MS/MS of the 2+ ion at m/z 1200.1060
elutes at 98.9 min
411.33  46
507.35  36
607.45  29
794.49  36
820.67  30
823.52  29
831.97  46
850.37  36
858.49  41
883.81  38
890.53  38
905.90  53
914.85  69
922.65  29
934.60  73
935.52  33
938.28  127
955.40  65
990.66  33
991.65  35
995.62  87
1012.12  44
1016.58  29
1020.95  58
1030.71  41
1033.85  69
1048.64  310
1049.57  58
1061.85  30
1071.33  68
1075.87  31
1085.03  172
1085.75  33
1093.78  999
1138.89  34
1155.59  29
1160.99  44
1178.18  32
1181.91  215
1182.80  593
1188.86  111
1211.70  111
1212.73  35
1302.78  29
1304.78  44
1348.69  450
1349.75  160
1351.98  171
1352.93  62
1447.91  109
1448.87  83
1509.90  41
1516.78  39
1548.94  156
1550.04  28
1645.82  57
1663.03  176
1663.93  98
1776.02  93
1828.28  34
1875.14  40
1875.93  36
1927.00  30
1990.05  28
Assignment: [+57.0215]-GVPVDVINTVHYGTC[+57.0215]NGAEVLK
Chance of being right: 45%
Precursor neutral mass: 2398.197 Da
Peaks accounted for:
411.33  46 (unassigned)
507.35  36 (b5-H2O)
607.45  29 (b6-NH3)
794.49  36 (unassigned)
820.67  30 (unassigned)
823.52  29 (unassigned)
831.97  46 (y15^2+)
850.37  36 (unassigned)
858.49  41 (unassigned)
883.81  38 (unassigned)
890.53  38 (y8)
905.90  53 (unassigned)
914.85  69 (unassigned)
922.65  29 (unassigned)
934.60  73 (b9-H2O)
935.52  33 (unassigned)
938.28  127 (y17^2+)
955.40  65 (unassigned)
990.66  33 (unassigned)
991.65  35 (y9)
995.62  87 (y18^2+)
1012.12  44 (unassigned)
1016.58  29 (unassigned)
1020.95  58 (unassigned)
1030.71  41 (y10-H2O)
1033.85  69 (b10-H2O)
1048.64  310 (y10)
1049.57  58 (y10 M+1)
1061.85  30 (unassigned)
1071.33  68 (unassigned)
1075.87  31 (unassigned)
1085.03  172 (unassigned)
1085.75  33 (unassigned)
1093.78  999 (y20^2+)
1138.89  34 (unassigned)
1155.59  29 (unassigned)
1160.99  44 (unassigned)
1178.18  32 (unassigned)
1181.91  215 (unassigned)
1182.80  593 (unassigned)
1188.86  111 (b11)
1211.70  111 (y11)
1212.73  35 (y11 M+1)
1302.78  29 (unassigned)
1304.78  44 (unassigned)
1348.69  450 (y12)
1349.75  160 (y12 M+1)
1351.98  171 (b12)
1352.93  62 (b12 M+1)
1447.91  109 (y13)
1448.87  83 (y13 M+1)
1509.90  41 (b14)
1516.78  39 (unassigned)
1548.94  156 (y14)
1550.04  28 (y14 M+1)
1645.82  57 (unassigned)
1663.03  176 (y15)
1663.93  98 (y15 M+1)
1776.02  93 (y16)
1828.28  34 (unassigned)
1875.14  40 (y17)
1875.93  36 (unassigned)
1927.00  30 (unassigned)
1990.05  28 (y18)

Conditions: Sample organism: Bacillus subtilis subsp. subtilis str. 168. The peptides come from proteins digested with trypsin. The fragments were produced by CID. Low-resolution MS/MS; allow 0.5 m/z on fragment masses.